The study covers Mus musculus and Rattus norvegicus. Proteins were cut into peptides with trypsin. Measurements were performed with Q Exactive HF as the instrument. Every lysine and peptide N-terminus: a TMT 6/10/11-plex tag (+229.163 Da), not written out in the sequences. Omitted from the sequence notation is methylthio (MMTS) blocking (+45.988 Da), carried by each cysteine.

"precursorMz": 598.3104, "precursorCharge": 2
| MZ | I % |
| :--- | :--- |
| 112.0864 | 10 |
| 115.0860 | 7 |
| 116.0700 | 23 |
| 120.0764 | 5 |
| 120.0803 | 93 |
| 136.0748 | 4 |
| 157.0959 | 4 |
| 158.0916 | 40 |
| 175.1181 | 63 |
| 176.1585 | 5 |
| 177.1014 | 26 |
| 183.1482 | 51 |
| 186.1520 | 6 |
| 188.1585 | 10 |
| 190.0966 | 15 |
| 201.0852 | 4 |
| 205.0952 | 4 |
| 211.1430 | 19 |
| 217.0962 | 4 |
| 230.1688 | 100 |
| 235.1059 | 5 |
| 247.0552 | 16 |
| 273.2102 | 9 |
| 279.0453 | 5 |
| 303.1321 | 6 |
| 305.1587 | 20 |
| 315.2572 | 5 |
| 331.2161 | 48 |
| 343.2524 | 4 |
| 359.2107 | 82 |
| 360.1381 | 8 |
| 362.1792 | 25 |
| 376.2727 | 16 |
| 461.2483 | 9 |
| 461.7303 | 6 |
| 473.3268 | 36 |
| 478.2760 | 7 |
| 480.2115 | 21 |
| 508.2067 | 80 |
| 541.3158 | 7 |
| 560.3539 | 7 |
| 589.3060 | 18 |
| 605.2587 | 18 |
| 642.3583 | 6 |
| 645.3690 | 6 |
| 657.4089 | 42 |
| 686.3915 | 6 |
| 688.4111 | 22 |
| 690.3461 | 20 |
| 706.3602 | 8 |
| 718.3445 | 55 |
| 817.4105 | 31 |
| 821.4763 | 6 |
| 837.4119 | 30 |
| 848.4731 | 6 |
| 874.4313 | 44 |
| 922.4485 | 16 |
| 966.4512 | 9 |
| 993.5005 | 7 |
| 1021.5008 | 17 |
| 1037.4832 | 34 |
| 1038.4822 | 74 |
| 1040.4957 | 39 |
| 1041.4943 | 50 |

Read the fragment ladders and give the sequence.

The neutral mass calculated from the precursor m/z 598.3104 and charge 2+ is 1194.606 Da.

In the y series, reading runs from the C-terminus and begins at water plus a proton (19.018):
y1 175.1181: +156.1003 = R
y 478.2760: +303.1579 = tentatively F + R, order unknown
y 688.4111: +210.1351 = tentatively L/I + P, order unknown
y 837.4119: +149.0008 = C(+45.99)
Last y ion to whole peptide (MH+): 358.20 = E with the terminal +229.16

b series, read from the N-terminus, beginning at a proton (1.007):
b1 359.2107: +358.2034 = E with the terminal +229.16
b2 508.2067: +148.9960 = C(+45.99)
b3 605.2587: +97.0520 = P
b4 718.3445: +113.0858 = L/I
b5 817.4105: +99.0660 = V
b6 874.4313: +57.0208 = G
b7 1021.5008: +147.0695 = F
Last b ion to MH+ minus water: 156.10 = R

For the matched peptide, ECPIVGFR, the calculated mass is 1194.609 Da. Telling L from I takes more than these masses.

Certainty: 0.99
Matched peaks: cleaved tag (230.1688), Imm-F (120.0803), b1 (359.2107), b2 (508.2067), y1 (175.1181), b4 (718.3445), PI-28 internal (183.1482), a1 (331.2161), b6 (874.4313), y1-17 (158.0916), b5 (817.4105), y7 (837.4119), GF-28 internal (177.1014), y3-17 (362.1792), y6 (688.4111), a2 (480.2115), y2-17 (305.1587), a4 (690.3461), PI internal (211.1430), b3 (605.2587), precursor-18^2 (589.3060), b7 (1021.5008), CP internal (247.0552), Imm-R-17 (112.0864), y4-17 (461.2483), CPI internal (360.1381), y4 (478.2760), a7 (993.5005), GF internal (205.0952), VG internal (157.0959)